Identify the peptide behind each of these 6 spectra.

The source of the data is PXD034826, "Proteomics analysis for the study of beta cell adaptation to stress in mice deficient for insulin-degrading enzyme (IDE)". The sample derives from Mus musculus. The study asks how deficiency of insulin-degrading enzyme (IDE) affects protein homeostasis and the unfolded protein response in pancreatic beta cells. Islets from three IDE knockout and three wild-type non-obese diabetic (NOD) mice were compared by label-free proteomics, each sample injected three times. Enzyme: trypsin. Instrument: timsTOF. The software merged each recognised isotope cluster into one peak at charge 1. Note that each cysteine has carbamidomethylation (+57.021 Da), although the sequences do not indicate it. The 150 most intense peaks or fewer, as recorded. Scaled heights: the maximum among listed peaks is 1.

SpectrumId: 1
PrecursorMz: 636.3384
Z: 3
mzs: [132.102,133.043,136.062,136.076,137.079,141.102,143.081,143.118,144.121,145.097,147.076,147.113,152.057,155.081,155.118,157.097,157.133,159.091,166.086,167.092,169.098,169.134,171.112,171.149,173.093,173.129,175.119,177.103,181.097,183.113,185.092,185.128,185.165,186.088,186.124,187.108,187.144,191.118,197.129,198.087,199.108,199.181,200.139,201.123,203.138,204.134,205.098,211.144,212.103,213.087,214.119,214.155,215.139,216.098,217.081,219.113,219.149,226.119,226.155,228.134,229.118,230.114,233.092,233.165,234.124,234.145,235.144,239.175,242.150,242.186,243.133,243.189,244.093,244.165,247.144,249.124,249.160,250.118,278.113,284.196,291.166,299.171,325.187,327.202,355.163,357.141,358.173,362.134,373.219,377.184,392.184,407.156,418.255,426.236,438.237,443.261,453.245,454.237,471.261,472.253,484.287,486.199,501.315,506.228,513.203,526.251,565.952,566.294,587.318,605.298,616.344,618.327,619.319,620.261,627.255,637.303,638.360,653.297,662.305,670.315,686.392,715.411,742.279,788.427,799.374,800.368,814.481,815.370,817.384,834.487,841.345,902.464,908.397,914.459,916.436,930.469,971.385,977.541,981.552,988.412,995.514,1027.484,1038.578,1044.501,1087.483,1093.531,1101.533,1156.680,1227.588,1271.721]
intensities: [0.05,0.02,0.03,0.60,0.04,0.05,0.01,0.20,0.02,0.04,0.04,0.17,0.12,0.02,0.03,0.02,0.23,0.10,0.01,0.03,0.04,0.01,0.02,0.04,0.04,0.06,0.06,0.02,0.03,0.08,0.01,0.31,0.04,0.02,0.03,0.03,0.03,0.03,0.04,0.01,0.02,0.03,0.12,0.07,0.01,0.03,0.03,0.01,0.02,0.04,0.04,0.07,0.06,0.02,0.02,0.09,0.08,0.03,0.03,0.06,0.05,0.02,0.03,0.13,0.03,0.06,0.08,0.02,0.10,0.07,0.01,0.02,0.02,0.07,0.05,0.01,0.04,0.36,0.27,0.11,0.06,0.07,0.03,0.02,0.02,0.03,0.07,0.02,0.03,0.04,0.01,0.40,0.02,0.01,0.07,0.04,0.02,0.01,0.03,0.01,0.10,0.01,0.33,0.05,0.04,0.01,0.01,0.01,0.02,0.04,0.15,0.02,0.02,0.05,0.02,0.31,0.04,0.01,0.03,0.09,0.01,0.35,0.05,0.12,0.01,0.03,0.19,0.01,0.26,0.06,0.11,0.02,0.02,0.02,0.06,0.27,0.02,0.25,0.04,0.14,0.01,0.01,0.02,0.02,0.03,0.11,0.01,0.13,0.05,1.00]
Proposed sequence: KANPGSDFIYVVDTRPK
Certainty: very high, 98%
Next best: none in contention
Modifications: none
Calculated monoisotopic mass: 1905.9949 Da
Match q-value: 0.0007
Organism: Mus musculus
Precursor neutral mass: 1905.993 Da
Fragment matches: imm. Y = 136.076 | imm. Y 13C = 137.079 | y1+ = 147.113 | b2-NH3+ = 183.113 | b2+ = 200.139 | b5-NH3++ = 226.119 | y2-H2O+ = 226.155 | y2+ = 244.165 | int. PGSD = 357.141 | int. GSDF = 407.156 | int. VDTR = 472.253 | y4-NH3+ = 484.287 | y4+ = 501.315 | y5+ = 616.344 | b7+ = 670.315 | y6+ = 715.411 | b8-H2O+ = 799.374 | y7+ = 814.481 | b8+ = 817.384 | b9+ = 930.469 | y8+ = 977.541 | b10+ = 1093.531

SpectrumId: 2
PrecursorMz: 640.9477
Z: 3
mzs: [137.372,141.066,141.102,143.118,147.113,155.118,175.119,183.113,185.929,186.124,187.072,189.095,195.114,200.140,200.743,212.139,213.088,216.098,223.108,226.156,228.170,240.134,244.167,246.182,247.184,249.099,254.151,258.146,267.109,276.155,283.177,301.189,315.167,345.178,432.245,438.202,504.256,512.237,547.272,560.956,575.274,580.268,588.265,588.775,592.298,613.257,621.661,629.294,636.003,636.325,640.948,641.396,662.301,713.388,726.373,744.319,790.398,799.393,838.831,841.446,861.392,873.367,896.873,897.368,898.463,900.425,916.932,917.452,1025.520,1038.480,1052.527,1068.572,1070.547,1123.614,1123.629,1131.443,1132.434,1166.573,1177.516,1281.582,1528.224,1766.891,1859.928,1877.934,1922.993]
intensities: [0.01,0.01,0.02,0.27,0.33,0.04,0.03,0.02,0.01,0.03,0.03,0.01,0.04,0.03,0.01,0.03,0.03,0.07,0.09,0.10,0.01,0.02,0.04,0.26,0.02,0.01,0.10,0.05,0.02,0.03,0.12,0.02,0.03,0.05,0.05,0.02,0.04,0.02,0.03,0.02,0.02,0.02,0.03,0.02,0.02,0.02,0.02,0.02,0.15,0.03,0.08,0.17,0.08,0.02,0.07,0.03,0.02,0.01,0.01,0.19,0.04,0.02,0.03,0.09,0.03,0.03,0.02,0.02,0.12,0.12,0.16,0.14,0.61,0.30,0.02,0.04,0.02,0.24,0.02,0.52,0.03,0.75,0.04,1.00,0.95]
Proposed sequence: KADGEQDEEEKDDGEVK
Certainty: high, 90%
Next best: none in contention
Modifications: none
Calculated monoisotopic mass: 1919.8232 Da
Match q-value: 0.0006
Organism: Mus musculus
Precursor neutral mass: 1919.821 Da
Fragment matches: y1+ = 147.113 | b2-NH3+ = 183.113 | b2+ = 200.140 | y2-H2O+ = 228.170 | y2+ = 246.182 | y2+ 13C = 247.184 | b3+ = 315.167 | y4+ = 432.245 | y5+ = 547.272 | y10-H2O++ = 580.268 | b6+ = 629.294 | precursor+++ = 640.948 | y6+ = 662.301 | b7+ = 744.319 | y7+ = 790.398 | b8+ = 873.367 | y16++ = 896.873 | b10+ = 1131.443 | y10+ = 1177.516

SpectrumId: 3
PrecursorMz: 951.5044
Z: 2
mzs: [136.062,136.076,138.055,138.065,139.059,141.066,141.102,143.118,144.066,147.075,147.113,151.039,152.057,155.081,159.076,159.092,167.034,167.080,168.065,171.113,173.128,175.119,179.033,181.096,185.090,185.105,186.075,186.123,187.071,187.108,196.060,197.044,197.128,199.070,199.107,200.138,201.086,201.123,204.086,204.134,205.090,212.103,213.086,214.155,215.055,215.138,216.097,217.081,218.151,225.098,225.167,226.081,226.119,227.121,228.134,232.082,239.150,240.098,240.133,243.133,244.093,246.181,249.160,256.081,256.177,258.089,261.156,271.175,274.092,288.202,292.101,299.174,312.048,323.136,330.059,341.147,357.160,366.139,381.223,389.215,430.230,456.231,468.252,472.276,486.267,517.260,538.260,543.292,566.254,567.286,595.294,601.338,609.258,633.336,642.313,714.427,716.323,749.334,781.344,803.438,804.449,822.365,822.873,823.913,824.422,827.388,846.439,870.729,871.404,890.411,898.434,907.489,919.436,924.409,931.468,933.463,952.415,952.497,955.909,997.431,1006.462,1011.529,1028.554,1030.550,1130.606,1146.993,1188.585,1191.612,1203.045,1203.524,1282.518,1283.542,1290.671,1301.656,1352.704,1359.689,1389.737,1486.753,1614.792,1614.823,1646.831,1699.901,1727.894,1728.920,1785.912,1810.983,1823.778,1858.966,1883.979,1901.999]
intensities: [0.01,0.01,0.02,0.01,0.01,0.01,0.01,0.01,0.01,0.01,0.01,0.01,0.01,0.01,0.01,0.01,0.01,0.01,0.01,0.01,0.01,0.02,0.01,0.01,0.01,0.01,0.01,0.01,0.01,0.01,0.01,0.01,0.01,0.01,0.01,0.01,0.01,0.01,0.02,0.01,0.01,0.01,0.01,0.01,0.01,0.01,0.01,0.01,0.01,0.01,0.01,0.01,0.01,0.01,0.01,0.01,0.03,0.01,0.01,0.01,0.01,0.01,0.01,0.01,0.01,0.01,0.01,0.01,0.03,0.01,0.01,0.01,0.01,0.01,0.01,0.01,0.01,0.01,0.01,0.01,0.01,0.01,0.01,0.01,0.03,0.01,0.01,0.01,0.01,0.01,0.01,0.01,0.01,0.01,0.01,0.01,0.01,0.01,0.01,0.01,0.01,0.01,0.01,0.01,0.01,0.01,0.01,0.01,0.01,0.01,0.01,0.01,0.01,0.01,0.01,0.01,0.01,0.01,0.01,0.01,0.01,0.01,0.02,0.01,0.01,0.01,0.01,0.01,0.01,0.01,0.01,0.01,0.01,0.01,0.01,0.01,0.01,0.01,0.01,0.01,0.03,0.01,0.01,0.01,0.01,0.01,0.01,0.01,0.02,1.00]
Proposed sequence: VRPCVVYGGAEIGQQIR
Certainty: high, 90%
Next best: none in contention
Modifications: only the fixed ones
Calculated monoisotopic mass: 1900.9942 Da
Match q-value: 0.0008
Organism: Mus musculus
Precursor neutral mass: 1900.994 Da
Fragment matches: imm. Y = 136.076 | y1+ = 175.119 | b2-NH3+ = 239.150 | b2+ = 256.177 | y2-NH3+ = 271.175 | y2+ = 288.202 | y9++ = 486.267 | y5+ = 601.338 | y6+ = 714.427 | y15++ = 823.913 | y10-NH3+ = 1011.529 | y10+ = 1028.554 | b11+ = 1188.585 | y11+ = 1191.612 | y12+ = 1290.671 | b12+ = 1301.656 | y13+ = 1389.737 | b14+ = 1486.753 | b15+ = 1614.792 | y15+ = 1646.831 | a16+ = 1699.901 | b16+ = 1727.894 | y16-NH3+ = 1785.912 | precursor+ = 1901.999

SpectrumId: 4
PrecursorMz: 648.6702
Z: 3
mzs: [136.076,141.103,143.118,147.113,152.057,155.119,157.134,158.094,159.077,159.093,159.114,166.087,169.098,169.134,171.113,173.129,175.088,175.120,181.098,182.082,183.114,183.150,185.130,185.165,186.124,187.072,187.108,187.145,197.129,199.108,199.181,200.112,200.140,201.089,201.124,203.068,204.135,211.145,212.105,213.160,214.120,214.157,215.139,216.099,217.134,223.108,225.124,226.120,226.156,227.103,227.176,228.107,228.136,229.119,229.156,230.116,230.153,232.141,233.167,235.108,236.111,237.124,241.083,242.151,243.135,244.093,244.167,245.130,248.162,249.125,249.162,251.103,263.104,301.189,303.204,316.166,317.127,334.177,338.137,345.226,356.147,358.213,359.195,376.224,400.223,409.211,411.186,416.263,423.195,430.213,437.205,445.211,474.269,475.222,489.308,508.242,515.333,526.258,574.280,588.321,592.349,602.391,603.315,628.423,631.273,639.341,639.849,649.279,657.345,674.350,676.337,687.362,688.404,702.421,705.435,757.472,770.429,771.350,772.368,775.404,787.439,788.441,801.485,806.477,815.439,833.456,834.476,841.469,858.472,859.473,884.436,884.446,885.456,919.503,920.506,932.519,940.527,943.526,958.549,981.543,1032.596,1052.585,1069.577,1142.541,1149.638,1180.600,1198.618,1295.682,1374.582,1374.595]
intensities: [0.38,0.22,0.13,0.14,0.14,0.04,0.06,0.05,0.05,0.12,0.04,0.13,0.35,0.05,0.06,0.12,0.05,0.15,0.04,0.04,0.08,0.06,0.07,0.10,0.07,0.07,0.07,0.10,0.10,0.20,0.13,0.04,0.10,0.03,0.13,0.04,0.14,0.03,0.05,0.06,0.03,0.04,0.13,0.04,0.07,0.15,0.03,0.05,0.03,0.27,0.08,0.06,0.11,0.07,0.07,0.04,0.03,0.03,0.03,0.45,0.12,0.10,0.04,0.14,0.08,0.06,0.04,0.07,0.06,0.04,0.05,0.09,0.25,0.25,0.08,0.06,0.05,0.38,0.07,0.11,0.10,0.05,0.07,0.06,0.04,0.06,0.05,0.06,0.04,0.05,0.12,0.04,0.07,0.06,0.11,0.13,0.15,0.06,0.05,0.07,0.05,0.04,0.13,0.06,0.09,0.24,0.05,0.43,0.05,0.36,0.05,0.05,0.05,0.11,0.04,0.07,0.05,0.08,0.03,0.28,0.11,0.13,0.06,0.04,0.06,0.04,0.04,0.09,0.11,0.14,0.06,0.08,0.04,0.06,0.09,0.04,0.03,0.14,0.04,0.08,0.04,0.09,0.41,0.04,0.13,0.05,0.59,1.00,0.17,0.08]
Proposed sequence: GRRDFPEEVAIAEELGR
Certainty: high, 90%
Next best: none in contention
Modifications: none
Calculated monoisotopic mass: 1942.9861 Da
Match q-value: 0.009
Organism: Mus musculus
Precursor neutral mass: 1942.989 Da
Fragment matches: y1-NH3+ = 158.094 | y1+ = 175.120 | y2+ = 232.141 | b4++ = 243.135 | y3+ = 345.226 | y4+ = 474.269 | y5+ = 603.315 | y6+ = 674.350 | y7+ = 787.439 | y8+ = 858.472

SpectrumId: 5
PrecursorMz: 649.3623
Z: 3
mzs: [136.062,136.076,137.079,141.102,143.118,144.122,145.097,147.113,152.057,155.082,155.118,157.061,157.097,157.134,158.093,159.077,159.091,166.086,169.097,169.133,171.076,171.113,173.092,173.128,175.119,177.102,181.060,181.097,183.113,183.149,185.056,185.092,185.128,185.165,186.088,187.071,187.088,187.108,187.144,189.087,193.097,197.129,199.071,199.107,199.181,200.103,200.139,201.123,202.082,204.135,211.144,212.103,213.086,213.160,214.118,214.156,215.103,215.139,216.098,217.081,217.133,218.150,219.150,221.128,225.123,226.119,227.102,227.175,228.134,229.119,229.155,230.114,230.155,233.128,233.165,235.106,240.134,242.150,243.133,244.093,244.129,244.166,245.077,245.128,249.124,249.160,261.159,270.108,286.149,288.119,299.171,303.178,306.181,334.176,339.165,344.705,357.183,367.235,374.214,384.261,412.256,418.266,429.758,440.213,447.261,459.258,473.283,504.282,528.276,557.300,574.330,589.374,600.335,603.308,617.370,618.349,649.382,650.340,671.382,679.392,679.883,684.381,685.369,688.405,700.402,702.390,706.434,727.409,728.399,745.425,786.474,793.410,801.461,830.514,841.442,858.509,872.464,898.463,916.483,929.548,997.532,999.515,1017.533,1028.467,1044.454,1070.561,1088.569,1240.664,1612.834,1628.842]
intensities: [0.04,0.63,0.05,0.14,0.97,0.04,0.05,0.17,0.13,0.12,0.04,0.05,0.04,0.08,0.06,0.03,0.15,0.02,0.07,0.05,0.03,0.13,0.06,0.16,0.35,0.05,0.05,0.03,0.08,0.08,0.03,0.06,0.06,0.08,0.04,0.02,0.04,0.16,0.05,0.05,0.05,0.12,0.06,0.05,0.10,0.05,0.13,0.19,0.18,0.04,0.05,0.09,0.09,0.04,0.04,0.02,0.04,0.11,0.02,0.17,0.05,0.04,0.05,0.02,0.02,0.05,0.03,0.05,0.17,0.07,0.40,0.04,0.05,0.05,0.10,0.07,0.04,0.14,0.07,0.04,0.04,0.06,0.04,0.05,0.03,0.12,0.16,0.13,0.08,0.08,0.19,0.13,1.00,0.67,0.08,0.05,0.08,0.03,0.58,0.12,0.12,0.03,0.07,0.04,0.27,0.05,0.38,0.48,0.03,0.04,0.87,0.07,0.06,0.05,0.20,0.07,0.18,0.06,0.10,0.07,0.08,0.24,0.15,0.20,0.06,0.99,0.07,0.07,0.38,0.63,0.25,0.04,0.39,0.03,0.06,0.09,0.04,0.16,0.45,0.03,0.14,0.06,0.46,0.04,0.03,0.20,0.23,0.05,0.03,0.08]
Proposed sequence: QLTIFNTQAQIAIGGKDK
Certainty: high, 90%
Next best: none in contention
Modifications: none
Calculated monoisotopic mass: 1945.0633 Da
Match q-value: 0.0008
Precursor neutral mass: 1945.065 Da
Fragment matches: y1+ = 147.113 | y3-NH3++ = 187.108 | a2+ = 214.156 | b2-NH3+ = 225.123 | b2+ = 242.150 | y2-H2O+ = 244.129 | y7++ = 344.705 | y4+ = 447.261 | y5+ = 504.282 | y6-NH3+ = 600.335 | y6+ = 617.370 | y7-NH3+ = 671.382 | y7+ = 688.405 | y9+ = 929.548 | b9-H2O+ = 999.515 | b9+ = 1017.533 | b11-H2O+ = 1240.664

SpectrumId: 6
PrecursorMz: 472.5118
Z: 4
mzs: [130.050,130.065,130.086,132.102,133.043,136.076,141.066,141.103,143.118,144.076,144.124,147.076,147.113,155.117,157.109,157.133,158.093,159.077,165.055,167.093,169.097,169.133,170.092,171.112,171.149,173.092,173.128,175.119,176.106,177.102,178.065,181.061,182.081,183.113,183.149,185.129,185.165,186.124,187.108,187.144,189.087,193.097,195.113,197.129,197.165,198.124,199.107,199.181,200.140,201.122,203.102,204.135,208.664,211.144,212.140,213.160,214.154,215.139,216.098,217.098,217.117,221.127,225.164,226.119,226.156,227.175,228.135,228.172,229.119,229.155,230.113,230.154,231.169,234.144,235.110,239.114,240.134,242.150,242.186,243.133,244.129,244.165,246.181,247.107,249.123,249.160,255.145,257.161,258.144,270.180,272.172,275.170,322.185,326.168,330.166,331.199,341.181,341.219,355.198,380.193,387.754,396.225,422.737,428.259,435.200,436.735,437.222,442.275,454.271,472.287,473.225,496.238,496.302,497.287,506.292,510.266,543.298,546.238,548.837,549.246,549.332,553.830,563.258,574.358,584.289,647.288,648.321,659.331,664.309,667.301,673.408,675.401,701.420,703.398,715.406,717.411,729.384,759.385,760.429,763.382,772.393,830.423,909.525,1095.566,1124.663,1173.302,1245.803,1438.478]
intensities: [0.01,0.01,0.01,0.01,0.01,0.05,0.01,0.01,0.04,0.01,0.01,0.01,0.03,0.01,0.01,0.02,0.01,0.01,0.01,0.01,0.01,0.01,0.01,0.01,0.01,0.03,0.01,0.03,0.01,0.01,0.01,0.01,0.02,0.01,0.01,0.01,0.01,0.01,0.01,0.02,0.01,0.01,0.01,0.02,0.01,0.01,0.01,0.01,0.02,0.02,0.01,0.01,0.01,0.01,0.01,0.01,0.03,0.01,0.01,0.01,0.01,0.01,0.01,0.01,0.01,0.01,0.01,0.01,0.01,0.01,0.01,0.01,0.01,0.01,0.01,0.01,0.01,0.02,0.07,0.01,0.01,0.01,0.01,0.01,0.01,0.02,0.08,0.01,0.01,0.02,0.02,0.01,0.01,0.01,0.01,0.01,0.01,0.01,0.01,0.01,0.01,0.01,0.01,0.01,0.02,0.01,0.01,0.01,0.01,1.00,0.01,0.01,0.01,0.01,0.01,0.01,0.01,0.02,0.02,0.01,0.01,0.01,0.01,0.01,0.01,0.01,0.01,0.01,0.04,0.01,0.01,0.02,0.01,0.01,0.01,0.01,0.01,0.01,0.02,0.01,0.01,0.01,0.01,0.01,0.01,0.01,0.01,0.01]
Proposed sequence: RPNKPLFTGLVTQCQK
Certainty: very high, 99%
Next best: none in contention
Modifications: only the fixed ones
Calculated monoisotopic mass: 1886.0196 Da
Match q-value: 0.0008
Organism: Mus musculus
Precursor neutral mass: 1886.018 Da
Fragment matches: y1-NH3+ = 130.086 | imm. C(cam) = 133.043 | y1+ = 147.113 | y2-H2O+ = 257.161 | y2-NH3+ = 258.144 | y2+ = 275.170 | y3+ = 435.200 | b4+ = 496.302 | b9-H2O++ = 497.287 | b9++ = 506.292 | y4-NH3+ = 546.238 | b10-H2O++ = 553.830 | y4+ = 563.258 | y5-NH3+ = 647.288 | y5+ = 664.309 | y13++ = 760.429 | y6+ = 763.382 | b10+ = 1124.663